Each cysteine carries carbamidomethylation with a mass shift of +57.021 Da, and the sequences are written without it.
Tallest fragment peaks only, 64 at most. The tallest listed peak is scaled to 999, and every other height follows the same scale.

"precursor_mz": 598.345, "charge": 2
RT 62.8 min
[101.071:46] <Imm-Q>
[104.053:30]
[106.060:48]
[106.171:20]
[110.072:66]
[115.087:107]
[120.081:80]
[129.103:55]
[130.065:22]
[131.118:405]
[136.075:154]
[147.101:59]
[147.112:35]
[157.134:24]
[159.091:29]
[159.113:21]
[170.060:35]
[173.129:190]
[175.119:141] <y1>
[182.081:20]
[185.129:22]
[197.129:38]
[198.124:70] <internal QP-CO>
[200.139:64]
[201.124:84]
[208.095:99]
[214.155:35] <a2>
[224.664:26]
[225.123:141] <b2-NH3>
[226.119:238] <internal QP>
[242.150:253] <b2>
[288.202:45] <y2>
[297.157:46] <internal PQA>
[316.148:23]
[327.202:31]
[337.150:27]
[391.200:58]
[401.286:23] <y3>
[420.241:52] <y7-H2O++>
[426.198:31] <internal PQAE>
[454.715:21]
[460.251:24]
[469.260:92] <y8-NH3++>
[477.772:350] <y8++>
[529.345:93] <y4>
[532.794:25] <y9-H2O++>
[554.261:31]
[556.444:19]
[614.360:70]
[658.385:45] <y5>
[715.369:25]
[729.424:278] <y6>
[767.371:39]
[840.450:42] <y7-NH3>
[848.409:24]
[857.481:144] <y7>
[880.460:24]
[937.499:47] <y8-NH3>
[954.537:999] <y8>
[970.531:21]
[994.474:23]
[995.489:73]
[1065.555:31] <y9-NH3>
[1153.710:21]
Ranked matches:
* LQPQAEQLLR: confident
Mods: none
Cleavages seen: 8 of 9
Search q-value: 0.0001
From protein: Uncharacterized protein (CHLRE_06g275250v5, A0A2K3DNL9)
Species: Chlamydomonas reinhardtii
Measured neutral mass: 1194.675 Da

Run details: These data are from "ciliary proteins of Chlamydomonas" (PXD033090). The sample was prepared from Chlamydomonas reinhardtii. Enzyme: trypsin. MS2 spectra: HCD, acquired on Q Exactive HF.